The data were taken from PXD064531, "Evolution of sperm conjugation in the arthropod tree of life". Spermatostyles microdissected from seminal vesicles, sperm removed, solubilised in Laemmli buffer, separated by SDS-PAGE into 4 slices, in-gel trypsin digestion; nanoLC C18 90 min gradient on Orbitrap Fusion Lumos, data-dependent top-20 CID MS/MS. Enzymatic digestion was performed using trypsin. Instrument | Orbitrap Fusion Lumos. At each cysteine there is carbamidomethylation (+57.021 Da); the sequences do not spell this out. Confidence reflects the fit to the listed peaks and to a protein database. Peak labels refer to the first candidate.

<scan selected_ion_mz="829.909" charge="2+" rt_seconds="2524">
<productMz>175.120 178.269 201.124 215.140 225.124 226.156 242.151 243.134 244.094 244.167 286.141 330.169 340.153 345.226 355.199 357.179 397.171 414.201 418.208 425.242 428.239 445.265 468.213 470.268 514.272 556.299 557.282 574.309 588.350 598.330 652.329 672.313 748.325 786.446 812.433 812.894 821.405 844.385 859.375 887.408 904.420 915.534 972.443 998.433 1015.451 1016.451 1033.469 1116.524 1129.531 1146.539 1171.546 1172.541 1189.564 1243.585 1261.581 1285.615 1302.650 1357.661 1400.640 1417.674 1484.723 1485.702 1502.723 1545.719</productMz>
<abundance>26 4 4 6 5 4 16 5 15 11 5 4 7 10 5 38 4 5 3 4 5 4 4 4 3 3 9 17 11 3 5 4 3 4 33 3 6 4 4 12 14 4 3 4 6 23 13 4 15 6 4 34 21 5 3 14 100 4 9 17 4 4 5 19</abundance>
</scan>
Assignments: 175.120 (y1), 445.265 (y3), 574.309 (y4), 904.420 (y7), 1033.469 (y8), 1189.564 (y10), 1302.650 (y11), 1417.674 (y12), 1545.719 (y13), 242.151 (b2), 357.179 (b3), 470.268 (b4), 1484.723 (b13), 428.239 (y3-17), 556.299 (y4-18), 557.282 (y4-17), 672.313 (y5-17), 887.408 (y7-17), 1015.451 (y8-18), 1016.451 (y8-17), 1171.546 (y10-18), 1172.541 (y10-17), 1285.615 (y11-17), 1400.640 (y12-17), 225.124 (b2-17), 340.153 (b3-17), 821.405 (p-17^2+), 244.094 (internal-QD), 286.141 (internal-DIG), 414.201 (internal-QDIG)
Putative IDs:
- LQDIGVENTDENRR [near certain]
Theoretical neutral mass: 1657.8020 Da
Backbone bonds with an ion: 9 of 13